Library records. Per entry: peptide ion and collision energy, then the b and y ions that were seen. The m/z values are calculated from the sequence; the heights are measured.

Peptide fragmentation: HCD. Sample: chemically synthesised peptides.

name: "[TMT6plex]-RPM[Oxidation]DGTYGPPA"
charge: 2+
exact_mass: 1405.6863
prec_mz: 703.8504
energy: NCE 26
MZ: [187.108, 284.160, 341.182, 386.271, 504.245, 533.763, 562.274, 610.800, 659.327, 662.314, 745.386, 903.456, 1021.430, 1066.519, 1123.540]
y: [180, 969, 290, 180, 70, 120, 649, 999, 240, 260, 450, 70, 120, 390, 929]
ion: ["y2", "y3", "y4", "b1", "y5", "b7 2+", "b8 2+", "b9 2+", "b10 2+", "y7", "b4", "b6", "y10", "b7", "b8"]

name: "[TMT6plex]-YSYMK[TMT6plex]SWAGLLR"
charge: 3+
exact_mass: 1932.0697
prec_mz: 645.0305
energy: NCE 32
MZ: [175.119, 393.234, 458.309, 480.266, 529.346, 566.317, 580.361, 609.833, 643.329, 702.873, 715.425, 727.413, 738.391, 766.902, 770.929, 774.369, 802.457, 823.444, 879.986]
y: [609, 160, 70, 60, 80, 260, 60, 240, 70, 240, 80, 120, 330, 999, 569, 50, 140, 989, 679]
ion: ["y1", "b1", "y4", "b2", "y5", "b5 2+", "y8 2+", "b6 2+", "b3", "b7 2+", "y6", "y10 2+", "b8 2+", "b9 2+", "y11 2+", "b4", "y7", "b10 2+", "b11 2+"]

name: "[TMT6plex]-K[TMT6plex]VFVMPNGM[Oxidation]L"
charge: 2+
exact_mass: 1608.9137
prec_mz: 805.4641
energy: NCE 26
MZ: [132.102, 279.137, 336.159, 450.202, 532.341, 547.254, 580.867, 587.428, 637.888, 666.399, 678.295, 686.497, 739.917, 833.565, 932.633, 1063.674, 1274.770, 1331.791]
y: [20, 110, 40, 20, 759, 689, 50, 130, 320, 609, 210, 130, 679, 200, 539, 999, 90, 40]
ion: ["y1", "y2", "y3", "y4", "b5 2+", "y5", "b6 2+", "b1", "b7 2+", "b8 2+", "y6", "b2", "b9 2+", "b3", "b4", "b5", "b7", "b8"]

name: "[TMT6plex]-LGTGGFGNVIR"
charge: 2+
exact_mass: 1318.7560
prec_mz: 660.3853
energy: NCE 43
MZ: [175.119, 288.203, 343.254, 387.271, 400.276, 501.314, 558.336, 615.366, 705.404, 762.435, 819.447, 920.495, 933.499, 977.516, 1032.568]
y: [999, 140, 320, 60, 150, 130, 150, 370, 20, 150, 310, 40, 450, 240, 60]
ion: ["y1", "y2", "b1", "y3", "b2", "y4", "y5", "b5", "y6", "b6", "y8", "y9", "b8", "y10", "b9"]

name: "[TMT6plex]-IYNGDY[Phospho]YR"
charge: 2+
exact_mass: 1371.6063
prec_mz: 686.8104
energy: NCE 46
MZ: [175.119, 338.182, 343.254, 506.318, 581.212, 620.361, 677.382, 753.260, 792.409, 867.303, 1030.367, 1198.502]
y: [999, 170, 649, 310, 450, 130, 80, 110, 500, 40, 50, 20]
ion: ["y1", "y2", "b1", "b2", "y3", "b3", "b4", "y5", "b5", "y6", "y7", "b7"]

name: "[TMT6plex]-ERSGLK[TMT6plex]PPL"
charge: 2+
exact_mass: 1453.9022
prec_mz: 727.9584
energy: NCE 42
MZ: [132.102, 229.155, 326.207, 359.213, 515.314, 548.856, 565.358, 602.346, 613.885, 659.367, 662.411, 683.465, 772.451, 853.571, 940.603, 1096.704, 1129.709, 1226.762]
y: [20, 919, 999, 180, 240, 150, 699, 60, 170, 70, 40, 110, 509, 20, 90, 30, 100, 60]
ion: ["y1", "y2", "y3", "b1", "b2", "y8 2+", "b6 2+", "b3", "b7 2+", "b4", "b8 2+", "y4", "b5", "y6", "y7", "y8", "b6", "b7"]

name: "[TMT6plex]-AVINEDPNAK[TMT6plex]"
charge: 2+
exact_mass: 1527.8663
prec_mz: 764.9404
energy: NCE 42
MZ: [301.207, 376.276, 400.276, 447.313, 513.360, 561.356, 627.403, 658.409, 756.445, 773.435, 871.472, 902.478, 1016.521, 1082.568, 1129.605]
y: [999, 300, 799, 190, 230, 70, 120, 749, 80, 50, 210, 10, 20, 10, 20]
ion: ["b1", "y1", "b2", "y2", "b3", "y3", "b4", "y4", "b5", "y5", "b6", "y6", "y7", "b8", "y8"]

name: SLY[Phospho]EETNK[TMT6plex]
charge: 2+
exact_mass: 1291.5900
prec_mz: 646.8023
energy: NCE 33
MZ: [201.123, 376.276, 444.153, 490.319, 573.196, 591.366, 603.286, 720.409, 849.452, 1092.481]
y: [509, 549, 689, 649, 200, 999, 130, 649, 529, 410]
ion: ["b2", "y1", "b3", "y2", "b4", "y3", "y7 2+", "y4", "y5", "y6"]